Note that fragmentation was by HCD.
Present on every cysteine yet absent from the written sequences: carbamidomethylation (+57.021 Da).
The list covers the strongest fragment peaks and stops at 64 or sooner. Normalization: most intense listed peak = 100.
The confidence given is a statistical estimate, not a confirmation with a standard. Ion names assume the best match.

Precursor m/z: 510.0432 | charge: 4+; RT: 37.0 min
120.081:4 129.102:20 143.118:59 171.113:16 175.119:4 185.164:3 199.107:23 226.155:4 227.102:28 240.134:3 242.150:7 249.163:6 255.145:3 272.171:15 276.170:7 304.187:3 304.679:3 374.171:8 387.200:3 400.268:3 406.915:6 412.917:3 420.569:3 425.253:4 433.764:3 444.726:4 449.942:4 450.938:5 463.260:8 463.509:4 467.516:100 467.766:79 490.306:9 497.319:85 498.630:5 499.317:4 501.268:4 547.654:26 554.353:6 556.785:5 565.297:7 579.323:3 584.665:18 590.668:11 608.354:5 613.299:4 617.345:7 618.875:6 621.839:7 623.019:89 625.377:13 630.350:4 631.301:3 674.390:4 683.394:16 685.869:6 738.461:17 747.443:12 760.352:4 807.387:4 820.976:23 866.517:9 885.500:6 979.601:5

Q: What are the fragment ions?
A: 120.081 (imm(F)), 143.118 (a2), 171.113 (b2), 175.119 (y1), 199.107 (int. PE-28), 226.155 (int. PK), 227.102 (int. PE), 242.150 (int. LQ), 249.163 (y4^2), 255.145 (y2-17), 272.171 (y2), 276.170 (int. FK), 304.679 (y5-17^2), 374.171 (int. PEF), 400.268 (y3), 412.917 (y10^3), 425.253 (y7-17^2), 433.764 (y7^2), 467.516 (y15^4), 467.766 (y15^4 M+1), 490.306 (y8^2), 497.319 (y4), 498.630 (y12^3), 547.654 (y13^3), 554.353 (y9^2), 590.668 (y14^3), 608.354 (y5-17), 618.875 (y10^2), 623.019 (y15^3), 625.377 (y5), 674.390 (y11-18^2), 683.394 (y11^2), 738.461 (y6), 747.443 (y12^2), 760.352 (int. PEFKEE), 820.976 (y13^2), 866.517 (y7), 885.500 (y14^2), 979.601 (y8)

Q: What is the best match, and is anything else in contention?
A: AVPEFKEEKLQLQPKPR
Confidence: 99%